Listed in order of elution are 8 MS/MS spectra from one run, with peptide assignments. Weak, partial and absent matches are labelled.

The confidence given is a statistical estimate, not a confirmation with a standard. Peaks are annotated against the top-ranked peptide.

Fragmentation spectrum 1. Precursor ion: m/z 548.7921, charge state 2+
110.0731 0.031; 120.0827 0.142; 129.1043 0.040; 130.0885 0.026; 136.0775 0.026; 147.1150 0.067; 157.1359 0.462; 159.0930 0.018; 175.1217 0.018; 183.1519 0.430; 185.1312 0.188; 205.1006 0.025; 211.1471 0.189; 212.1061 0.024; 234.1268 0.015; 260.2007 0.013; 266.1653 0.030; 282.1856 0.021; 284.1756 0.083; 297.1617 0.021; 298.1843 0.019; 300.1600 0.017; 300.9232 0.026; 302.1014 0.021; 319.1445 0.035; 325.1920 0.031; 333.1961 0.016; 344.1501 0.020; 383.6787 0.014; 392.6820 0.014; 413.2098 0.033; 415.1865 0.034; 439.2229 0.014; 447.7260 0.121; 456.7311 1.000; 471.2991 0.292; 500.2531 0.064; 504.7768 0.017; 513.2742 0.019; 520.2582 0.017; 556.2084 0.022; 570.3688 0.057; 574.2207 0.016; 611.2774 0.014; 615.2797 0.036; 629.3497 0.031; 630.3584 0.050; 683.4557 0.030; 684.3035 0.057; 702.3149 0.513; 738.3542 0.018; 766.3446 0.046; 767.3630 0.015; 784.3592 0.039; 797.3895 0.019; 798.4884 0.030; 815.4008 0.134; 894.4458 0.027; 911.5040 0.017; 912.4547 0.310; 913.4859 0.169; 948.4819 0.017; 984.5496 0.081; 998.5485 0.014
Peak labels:
* 147.1150 = y1 +K
* 284.1756 = y2 +H
* 500.2531 = y4 +SE
* 615.2797 = y5 +D
* 702.3149 = y6 +S
* 815.4008 = y7 +I
* 912.4547 = y8 +P
* 456.7311 = y8++
* 513.2742 = y9++ +L
* 185.1312 = b2 +AL
* 282.1856 = b3 +P
* 129.1043 = y1-H2O
* 130.0885 = y1-NH3
* 266.1653 = y2-H2O
* 684.3035 = y6-H2O
* 797.3895 = y7-H2O
* 894.4458 = y8-H2O
* 447.7260 = y8-H2O++
* 157.1359 = a2
* 183.1519 = internal-LP-CO
* 211.1471 = internal-LP
* 413.2098 = internal-PISD
* 110.0731 = imm. H
Proposed peptide: ALPISDSEHK [almost certain, 99%]

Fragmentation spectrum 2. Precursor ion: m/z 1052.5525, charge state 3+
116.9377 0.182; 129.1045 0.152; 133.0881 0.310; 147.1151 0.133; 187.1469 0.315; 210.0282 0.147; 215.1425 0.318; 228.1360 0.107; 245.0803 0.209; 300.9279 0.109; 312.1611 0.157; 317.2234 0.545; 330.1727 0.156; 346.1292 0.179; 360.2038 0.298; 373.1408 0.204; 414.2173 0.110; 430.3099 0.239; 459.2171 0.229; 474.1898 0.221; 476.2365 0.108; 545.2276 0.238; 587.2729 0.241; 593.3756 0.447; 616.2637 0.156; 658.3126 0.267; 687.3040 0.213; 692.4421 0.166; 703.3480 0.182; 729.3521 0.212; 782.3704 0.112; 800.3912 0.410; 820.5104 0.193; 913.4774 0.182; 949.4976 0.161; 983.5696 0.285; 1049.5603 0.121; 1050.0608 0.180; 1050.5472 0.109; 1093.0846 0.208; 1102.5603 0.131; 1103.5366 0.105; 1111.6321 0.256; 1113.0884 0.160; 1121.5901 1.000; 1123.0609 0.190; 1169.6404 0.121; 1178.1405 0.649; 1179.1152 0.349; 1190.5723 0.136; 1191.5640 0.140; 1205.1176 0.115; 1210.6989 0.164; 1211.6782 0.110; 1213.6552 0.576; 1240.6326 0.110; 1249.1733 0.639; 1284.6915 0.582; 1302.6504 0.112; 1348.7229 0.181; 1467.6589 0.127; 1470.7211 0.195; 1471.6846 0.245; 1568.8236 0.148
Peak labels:
* 147.1151 = y1 +K
* 317.2234 = y3 +GL
* 430.3099 = y4 +I
* 593.3756 = y5 +Y
* 692.4421 = y6 +V
* 820.5104 = y7 +Q
* 983.5696 = y8 +Y
* 1111.6321 = y9 +Q
* 1210.6989 = y10 +V
* 1568.8236 = y13 +NED
* 949.4976 = y16++ +NSK
* 1049.5603 = y18++ +SL
* 1093.0846 = y19++ +S
* 1121.5901 = y20++ +G
* 1178.1405 = y21++ +L
* 1213.6552 = y22++ +A
* 1249.1733 = y23++ +A
* 1284.6915 = y24++ +A
* 1348.7229 = y25++ +Q
* 215.1425 = b2 +IT
* 330.1727 = b3 +D
* 459.2171 = b4 +E
* 587.2729 = b5 +Q
* 658.3126 = b6 +A
* 729.3521 = b7 +A
* 800.3912 = b8 +A
* 913.4774 = b9 +L
* 129.1045 = y1-H2O
* 1113.0884 = y20-NH3++
* 312.1611 = b3-H2O
* 782.3704 = b8-H2O
* 1240.6326 = b13-NH3
* 187.1469 = a2
* 228.1360 = internal-LN
* 245.0803 = internal-DE
* 346.1292 = internal-TDE
* 373.1408 = internal-DEQ
* 474.1898 = internal-TDEQ
* 1050.0608 = y18++ isotope
Proposed peptide: ITDEQAAALGSSLNSKNEDVQYQVYIGLK isolated at M+1 [almost certain, 99%]

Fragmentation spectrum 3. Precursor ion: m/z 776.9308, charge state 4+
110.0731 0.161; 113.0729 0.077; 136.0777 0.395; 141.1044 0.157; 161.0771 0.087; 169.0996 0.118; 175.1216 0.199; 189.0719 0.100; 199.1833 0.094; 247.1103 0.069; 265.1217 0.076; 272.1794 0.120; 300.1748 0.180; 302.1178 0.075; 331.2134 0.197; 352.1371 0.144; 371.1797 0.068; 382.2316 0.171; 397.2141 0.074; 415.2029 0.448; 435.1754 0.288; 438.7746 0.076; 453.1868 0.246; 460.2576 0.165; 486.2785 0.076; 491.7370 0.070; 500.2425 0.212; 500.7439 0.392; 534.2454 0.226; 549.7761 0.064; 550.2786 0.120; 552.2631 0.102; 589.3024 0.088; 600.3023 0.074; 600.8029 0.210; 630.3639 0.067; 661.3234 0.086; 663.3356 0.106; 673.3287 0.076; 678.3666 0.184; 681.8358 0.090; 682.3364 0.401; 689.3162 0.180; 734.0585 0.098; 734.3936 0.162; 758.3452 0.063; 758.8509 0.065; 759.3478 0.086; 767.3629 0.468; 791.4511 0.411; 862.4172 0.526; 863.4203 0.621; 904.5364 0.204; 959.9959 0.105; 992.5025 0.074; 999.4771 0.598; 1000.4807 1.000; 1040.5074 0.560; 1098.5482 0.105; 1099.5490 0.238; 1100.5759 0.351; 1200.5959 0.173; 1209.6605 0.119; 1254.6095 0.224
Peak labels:
* 1209.6605 = y10
* 959.9959 = y16++
* 1100.5759 = y19++ +PAI
* 734.0585 = y19+++
* 678.3666 = b6
* 791.4511 = b7 +I
* 904.5364 = b8 +I
* 199.1833 = a2
* 110.0731 = imm. H
* 136.0777 = imm. Y
* 734.3936 = y19+++ isotope
Proposed peptide: LLAEHNIIPAIDQVETHPYFSQVDLIK isolated at M+1 [about even, 40%] / something else [about even, 60%]

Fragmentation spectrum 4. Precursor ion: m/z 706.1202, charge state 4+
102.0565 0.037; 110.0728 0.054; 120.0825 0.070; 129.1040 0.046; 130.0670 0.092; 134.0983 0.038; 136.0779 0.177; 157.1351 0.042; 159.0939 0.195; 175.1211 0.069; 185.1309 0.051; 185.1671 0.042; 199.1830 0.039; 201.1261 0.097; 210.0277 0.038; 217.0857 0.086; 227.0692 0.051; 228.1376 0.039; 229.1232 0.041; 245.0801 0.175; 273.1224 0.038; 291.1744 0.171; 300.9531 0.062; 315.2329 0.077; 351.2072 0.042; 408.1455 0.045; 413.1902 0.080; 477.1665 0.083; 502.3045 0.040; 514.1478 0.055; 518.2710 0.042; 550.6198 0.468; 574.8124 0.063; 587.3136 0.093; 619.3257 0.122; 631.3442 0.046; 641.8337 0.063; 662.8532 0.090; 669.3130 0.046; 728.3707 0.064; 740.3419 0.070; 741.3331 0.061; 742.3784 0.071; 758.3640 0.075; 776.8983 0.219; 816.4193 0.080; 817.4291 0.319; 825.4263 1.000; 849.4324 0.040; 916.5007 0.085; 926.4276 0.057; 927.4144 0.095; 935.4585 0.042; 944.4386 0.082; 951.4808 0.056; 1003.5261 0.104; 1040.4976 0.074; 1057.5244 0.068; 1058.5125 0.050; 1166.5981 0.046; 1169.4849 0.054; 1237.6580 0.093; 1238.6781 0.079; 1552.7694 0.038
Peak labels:
* 175.1211 = y1 +R
* 587.3136 = y4 +FHQ
* 1237.6580 = y10
* 662.8532 = y11++ +S
* 728.3707 = y12++ +M
* 776.8983 = y13++ +P
* 518.2710 = y13+++
* 825.4263 = y14++ +P
* 550.6198 = y14+++
* 229.1232 = b2 +EV
* 758.3640 = b7
* 944.4386 = b8 +W
* 1057.5244 = b9 +L
* 816.4193 = y14-H2O++
* 669.3130 = b6-H2O
* 740.3419 = b7-H2O
* 741.3331 = b7-NH3
* 926.4276 = b8-H2O
* 927.4144 = b8-NH3
* 1040.4976 = b9-NH3
* 102.0565 = a1
* 201.1261 = a2
* 273.1224 = internal-TGN
* 413.1902 = internal-PPMS
* 110.0728 = imm. H
* 120.0825 = imm. F
* 159.0939 = imm. W
Proposed peptide: EVTGNWAWLIPPMSPTTTHIFHQR isolated at M+2 [highly likely, 90%]

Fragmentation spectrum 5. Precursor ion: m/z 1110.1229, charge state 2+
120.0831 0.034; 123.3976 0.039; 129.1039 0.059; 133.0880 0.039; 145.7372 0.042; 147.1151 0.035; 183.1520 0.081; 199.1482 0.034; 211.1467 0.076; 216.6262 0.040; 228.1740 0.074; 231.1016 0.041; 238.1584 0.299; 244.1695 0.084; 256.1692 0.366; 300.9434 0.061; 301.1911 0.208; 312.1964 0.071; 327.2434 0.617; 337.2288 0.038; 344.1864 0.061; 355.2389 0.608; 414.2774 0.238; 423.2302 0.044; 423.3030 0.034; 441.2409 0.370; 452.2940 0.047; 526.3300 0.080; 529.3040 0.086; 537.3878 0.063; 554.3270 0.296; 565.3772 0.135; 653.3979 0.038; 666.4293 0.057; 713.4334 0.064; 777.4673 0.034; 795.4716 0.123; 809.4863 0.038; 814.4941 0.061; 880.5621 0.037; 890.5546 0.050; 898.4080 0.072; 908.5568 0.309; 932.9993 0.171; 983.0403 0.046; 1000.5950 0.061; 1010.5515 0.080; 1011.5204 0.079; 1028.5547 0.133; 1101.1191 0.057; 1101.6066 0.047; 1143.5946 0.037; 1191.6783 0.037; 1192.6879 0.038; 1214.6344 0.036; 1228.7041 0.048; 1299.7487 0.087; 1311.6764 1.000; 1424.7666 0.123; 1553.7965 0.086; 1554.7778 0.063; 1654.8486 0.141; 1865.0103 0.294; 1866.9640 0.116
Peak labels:
* 147.1151 = y1 +K
* 244.1695 = y2 +P
* 301.1911 = y3 +G
* 414.2774 = y4 +I
* 529.3040 = y5 +D
* 713.4334 = y7 +AL
* 1028.5547 = y9 +WE
* 1143.5946 = y10 +D
* 1214.6344 = y11 +A
* 1311.6764 = y12 +P
* 1424.7666 = y13 +I
* 1553.7965 = y14 +E
* 1654.8486 = y15 +T
* 1865.0103 = y17 +PI
* 932.9993 = y17++
* 256.1692 = b2 +K[Formyl]V
* 355.2389 = b3 +V
* 452.2940 = b4 +P
* 565.3772 = b5 +I
* 666.4293 = b6 +T
* 795.4716 = b7 +E
* 908.5568 = b8 +I
* 1191.6783 = b11 +PAD
* 1010.5515 = y9-H2O
* 1011.5204 = y9-NH3
* 238.1584 = b2-H2O
* 337.2288 = b3-H2O
* 777.4673 = b7-H2O
* 890.5546 = b8-H2O
* 129.1039 = a1
* 228.1740 = a2
* 327.2434 = a3
* 880.5621 = a8
* 1101.1191 = precursor-H2O++
* 1101.6066 = precursor-NH3++
* 183.1520 = internal-PI-CO
* 199.1482 = internal-VV
* 211.1467 = internal-PI
* 231.1016 = internal-TE
* 312.1964 = internal-PIT
* 344.1864 = internal-ITE
* 441.2409 = internal-PITE
* 554.3270 = internal-PITEI
* 1192.6879 = b11 isotope
Proposed peptide: K[Formyl]VVPITEIPADWEALDIGPK [highly likely, 90%]

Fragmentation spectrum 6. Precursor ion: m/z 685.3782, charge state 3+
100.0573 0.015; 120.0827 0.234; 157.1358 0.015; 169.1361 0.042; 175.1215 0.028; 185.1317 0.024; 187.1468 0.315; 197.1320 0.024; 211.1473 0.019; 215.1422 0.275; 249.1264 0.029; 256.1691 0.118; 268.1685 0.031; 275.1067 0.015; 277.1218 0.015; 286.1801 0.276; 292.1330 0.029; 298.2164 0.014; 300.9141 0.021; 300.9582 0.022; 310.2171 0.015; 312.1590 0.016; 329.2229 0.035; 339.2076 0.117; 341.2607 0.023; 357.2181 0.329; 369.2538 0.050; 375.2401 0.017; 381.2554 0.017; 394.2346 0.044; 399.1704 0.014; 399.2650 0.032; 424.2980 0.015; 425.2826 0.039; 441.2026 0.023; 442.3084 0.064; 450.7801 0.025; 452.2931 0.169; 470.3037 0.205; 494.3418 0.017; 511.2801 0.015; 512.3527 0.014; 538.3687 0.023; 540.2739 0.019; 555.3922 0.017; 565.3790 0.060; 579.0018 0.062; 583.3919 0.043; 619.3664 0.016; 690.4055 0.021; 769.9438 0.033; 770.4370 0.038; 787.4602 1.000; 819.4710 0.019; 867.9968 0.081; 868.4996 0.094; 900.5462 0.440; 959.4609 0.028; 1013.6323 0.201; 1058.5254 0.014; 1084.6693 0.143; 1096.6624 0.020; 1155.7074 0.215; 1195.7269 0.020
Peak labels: none
Proposed peptide: no peptide assigned

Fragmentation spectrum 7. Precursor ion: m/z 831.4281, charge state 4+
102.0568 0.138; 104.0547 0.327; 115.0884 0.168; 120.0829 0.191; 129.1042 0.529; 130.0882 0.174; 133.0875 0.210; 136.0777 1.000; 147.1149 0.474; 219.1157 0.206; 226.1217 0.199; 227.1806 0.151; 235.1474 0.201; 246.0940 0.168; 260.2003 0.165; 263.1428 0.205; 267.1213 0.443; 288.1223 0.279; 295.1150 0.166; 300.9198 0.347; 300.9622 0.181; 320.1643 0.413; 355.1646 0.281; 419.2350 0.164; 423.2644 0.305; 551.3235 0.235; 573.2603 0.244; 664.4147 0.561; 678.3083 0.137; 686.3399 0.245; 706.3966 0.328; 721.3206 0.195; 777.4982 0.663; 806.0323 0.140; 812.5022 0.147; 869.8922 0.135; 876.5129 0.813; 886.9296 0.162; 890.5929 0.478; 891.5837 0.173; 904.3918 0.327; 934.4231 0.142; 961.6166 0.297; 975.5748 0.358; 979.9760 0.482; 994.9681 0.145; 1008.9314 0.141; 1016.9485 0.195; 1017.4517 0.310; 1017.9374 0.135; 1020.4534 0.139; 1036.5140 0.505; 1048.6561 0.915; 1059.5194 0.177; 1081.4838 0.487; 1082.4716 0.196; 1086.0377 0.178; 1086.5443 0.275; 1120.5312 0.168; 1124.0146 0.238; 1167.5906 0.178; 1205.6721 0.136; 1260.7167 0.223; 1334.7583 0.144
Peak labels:
* 147.1149 = y1 +K
* 260.2003 = y2 +L
* 423.2644 = y3 +Y
* 551.3235 = y4 +Q
* 664.4147 = y5 +L
* 777.4982 = y6 +I
* 890.5929 = y7 +I
* 961.6166 = y8 +A
* 1048.6561 = y9 +S
* 295.1150 = b2 +YM
* 869.8922 = b15++
* 904.3918 = b16++ +S[Dehydrated]
* 1016.9485 = b18++ +PQ
* 678.3083 = b18+++
* 1081.4838 = b19++ +E
* 721.3206 = b19+++
* 1059.5194 = b28+++
* 129.1042 = y1-H2O
* 130.0882 = y1-NH3
* 267.1213 = a2
* 355.1646 = internal-PQE
* 102.0568 = imm. E
* 104.0547 = imm. M
* 136.0777 = imm. Y
* 1017.4517 = b18++ isotope
Proposed peptide: YMGTDHVENIDGKDYS[Dehydrated]PQEISAIILQYLK [less likely, 10%] / YMGTD[Dehydrated]HVENIDGKDYSPQEISAIILQYLK [less likely, 5%] / YMGTDHVENID[Dehydrated]GKDYSPQEISAIILQYLK [less likely, 5%] / YMGTDHVENIDGKD[Dehydrated]YSPQEISAIILQYLK [less likely, 5%] / something else [more likely than not, 75%]

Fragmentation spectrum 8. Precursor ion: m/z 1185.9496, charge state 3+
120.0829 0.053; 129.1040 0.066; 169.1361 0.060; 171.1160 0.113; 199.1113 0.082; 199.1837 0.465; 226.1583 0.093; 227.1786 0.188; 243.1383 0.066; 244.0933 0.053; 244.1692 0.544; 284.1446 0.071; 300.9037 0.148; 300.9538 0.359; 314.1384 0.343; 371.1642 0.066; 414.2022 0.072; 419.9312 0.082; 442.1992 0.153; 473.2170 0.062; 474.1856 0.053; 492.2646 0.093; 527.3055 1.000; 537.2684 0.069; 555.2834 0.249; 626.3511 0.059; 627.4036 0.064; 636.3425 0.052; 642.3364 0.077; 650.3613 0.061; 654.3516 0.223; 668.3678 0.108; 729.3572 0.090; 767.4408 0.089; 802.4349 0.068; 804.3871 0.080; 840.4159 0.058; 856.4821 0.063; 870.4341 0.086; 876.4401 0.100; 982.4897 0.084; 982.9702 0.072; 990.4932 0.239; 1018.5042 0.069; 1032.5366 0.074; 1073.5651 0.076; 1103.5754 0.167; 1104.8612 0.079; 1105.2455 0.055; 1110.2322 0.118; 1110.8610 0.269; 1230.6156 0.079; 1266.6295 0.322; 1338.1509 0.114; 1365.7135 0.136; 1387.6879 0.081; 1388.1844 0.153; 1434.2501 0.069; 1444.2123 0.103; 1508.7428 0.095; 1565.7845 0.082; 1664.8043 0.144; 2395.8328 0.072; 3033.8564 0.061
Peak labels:
* 244.1692 = y2 +PK
* 527.3055 = y4 +PW
* 642.3364 = y5 +D
* 729.3572 = y6 +S
* 876.4401 = y7 +F
* 990.4932 = y8 +N
* 1103.5754 = y9 +L
* 1266.6295 = y10 +Y
* 1365.7135 = y11 +V
* 1018.5042 = y17++
* 1338.1509 = y22++
* 1387.6879 = y23++ +V
* 1444.2123 = y24++ +L
* 1565.7845 = y27++ +DGA
* 1664.8043 = y29++ +PT
* 227.1786 = b2 +LL
* 668.3678 = b7
* 129.1040 = y1-H2O
* 226.1583 = y2-H2O
* 650.3613 = b7-H2O
* 199.1837 = a2
* 171.1160 = internal-PT-CO
* 199.1113 = internal-PT
* 243.1383 = internal-EI
* 244.0933 = internal-DQ
* 284.1446 = internal-PW
* 314.1384 = internal-PTD
* 442.1992 = internal-PTDGA
* 555.2834 = internal-PTDGAL
* 120.0829 = imm. F
* 1388.1844 = y23++ isotope
Proposed peptide: LLPTDGALVSEFFEKGEIDQVYLNFSDPWPK isolated at M+1 [highly likely, 90%]

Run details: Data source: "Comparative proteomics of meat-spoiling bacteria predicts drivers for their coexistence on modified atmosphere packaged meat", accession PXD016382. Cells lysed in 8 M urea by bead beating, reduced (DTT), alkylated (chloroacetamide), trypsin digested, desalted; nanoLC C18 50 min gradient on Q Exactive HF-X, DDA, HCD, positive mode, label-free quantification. Proteins were digested with trypsin. The peptide ions were fragmented by HCD; the mass spectrometer was Q Exactive HF-X.